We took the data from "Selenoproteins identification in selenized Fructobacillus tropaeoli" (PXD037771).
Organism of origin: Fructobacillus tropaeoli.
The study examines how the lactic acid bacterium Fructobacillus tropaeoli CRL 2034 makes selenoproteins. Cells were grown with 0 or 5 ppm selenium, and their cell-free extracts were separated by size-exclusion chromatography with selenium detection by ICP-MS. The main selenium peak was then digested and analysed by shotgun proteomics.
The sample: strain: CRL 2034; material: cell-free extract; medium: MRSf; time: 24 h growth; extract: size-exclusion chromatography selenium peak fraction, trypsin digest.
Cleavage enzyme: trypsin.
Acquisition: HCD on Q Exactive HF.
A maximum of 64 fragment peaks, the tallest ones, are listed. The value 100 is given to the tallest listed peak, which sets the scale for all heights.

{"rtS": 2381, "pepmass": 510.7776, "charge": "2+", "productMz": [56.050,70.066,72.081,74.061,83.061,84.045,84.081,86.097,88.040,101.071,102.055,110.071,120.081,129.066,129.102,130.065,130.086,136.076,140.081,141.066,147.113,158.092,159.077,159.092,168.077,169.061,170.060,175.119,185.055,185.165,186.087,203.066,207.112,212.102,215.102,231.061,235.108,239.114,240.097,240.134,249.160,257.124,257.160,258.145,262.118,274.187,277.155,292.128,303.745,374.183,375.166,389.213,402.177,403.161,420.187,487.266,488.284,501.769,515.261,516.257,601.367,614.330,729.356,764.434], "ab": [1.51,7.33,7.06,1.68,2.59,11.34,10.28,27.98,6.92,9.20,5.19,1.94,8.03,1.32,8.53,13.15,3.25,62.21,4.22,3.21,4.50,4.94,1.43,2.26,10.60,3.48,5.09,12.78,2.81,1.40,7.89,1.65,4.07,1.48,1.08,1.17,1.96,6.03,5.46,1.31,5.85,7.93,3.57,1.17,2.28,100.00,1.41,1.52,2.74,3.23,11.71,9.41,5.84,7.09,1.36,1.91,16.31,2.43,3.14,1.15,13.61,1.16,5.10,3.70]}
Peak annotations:
* 175.12 = y1+ +R
* 274.19 = y2+ +V
* 389.21 = y3+ +D
* 488.28 = y4+ +V
* 601.37 = y5+ +I
* 764.43 = y6+ +Y
* 186.09 = b2+ +QG
* 257.12 = b3+ +A
* 420.19 = b4+ +Y
* 257.16 = y2-NH3+
* 168.08 = b2-H2O+
* 169.06 = b2-NH3+
* 239.11 = b3-H2O+
* 240.10 = b3-NH3+
* 402.18 = b4-H2O+
* 403.16 = b4-NH3+
* 515.26 = b5-H2O+
* 614.33 = b6-H2O+
* 729.36 = b7-H2O+
* 101.07 = a1+
* 158.09 = a2+
* 501.77 = prec-H2O++
* 129.07 = GA internal
* 207.11 = AY-CO internal
* 215.10 = VD internal
* 235.11 = AY internal
* 249.16 = YI-CO internal
* 277.16 = YI internal
* 292.13 = GAY internal
* 72.08 = V immonium
* 84.05 = Q-NH3 immonium
* 86.10 = L/I immonium
* 88.04 = D immonium
* 136.08 = Y immonium
Sequences that fit: {"QGAYIVDVR": "99%"}
Molecular formula: C45H73N13O14; Error: +0.6 ppm; Backbone bonds with an ion: 7 of 8; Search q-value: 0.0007; Protein's organism: Fructobacillus tropaeoli; Order taken from the database: Q1-G2